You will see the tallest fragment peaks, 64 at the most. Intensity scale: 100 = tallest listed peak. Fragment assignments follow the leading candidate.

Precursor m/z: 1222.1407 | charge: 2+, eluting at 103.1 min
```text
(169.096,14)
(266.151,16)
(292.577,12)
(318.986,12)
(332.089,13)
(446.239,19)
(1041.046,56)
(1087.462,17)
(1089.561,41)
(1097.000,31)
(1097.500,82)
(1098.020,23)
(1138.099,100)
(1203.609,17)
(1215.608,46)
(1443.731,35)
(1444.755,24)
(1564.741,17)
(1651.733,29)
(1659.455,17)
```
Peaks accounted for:
1443.731,y13
1041.046,y20^2
1089.561,y21^2 +P
1138.099,y22^2 +P
169.096,b2 +AP
266.151,b3 +P
1215.608,y11-H2O
Suggested sequence: APPPPPLAASTPLLHGEFGSYPAR 60%

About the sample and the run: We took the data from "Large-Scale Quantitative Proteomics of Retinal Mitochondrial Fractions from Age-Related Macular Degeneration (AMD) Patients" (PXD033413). The sample was prepared from Homo sapiens. Sample conditions: material: retinal pigment epithelium, organelle-enriched fraction; clinical group: no AMD (Minnesota Grading System stage 1). For digestion, trypsin was used. Tandem mass spectra were obtained on Orbitrap Fusion Lumos.